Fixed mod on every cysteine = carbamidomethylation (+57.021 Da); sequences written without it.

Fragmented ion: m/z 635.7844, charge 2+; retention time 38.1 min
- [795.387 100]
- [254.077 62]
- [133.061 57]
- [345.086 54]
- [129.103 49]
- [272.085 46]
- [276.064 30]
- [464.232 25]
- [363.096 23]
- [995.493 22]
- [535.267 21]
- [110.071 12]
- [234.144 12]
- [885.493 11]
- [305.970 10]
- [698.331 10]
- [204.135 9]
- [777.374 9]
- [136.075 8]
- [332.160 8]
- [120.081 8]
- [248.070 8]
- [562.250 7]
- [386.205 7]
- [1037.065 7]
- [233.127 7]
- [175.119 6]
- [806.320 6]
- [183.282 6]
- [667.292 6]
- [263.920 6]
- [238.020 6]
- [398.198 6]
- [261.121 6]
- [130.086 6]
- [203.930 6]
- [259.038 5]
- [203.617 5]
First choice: DCSLPYATESK, very high, 99%
PTMs: only the fixed ones
Error: -0.4 ppm
Bond coverage: 7 of 10
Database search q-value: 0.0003
Protein's organism: Homo sapiens
Residues the ladder does not order: D1-C2, T8-E9, S10-K11
Matched peaks:
129.103: y1-H2O
130.086: y1-NH3
136.075: imm(Y)
233.127: PY-CO internal
234.144: y2
248.070: a2
261.121: PY internal
276.064: b2
332.160: PYA internal
345.086: b3-H2O
363.096: b3
398.198: y7²⁺
464.232: y4
535.267: y5
562.250: PYATE internal
698.331: y6
777.374: y7-H2O
795.387: y7
995.493: y9

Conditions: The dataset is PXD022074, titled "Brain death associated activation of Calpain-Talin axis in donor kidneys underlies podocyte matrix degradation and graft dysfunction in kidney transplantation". Material from Homo sapiens was analysed. Conditions of this sample: run type: fraction series; material: kidney cortex biopsy, pooled; fraction: gel slice 09. The sample was digested using trypsin. Spectra were acquired on Q Exactive HF.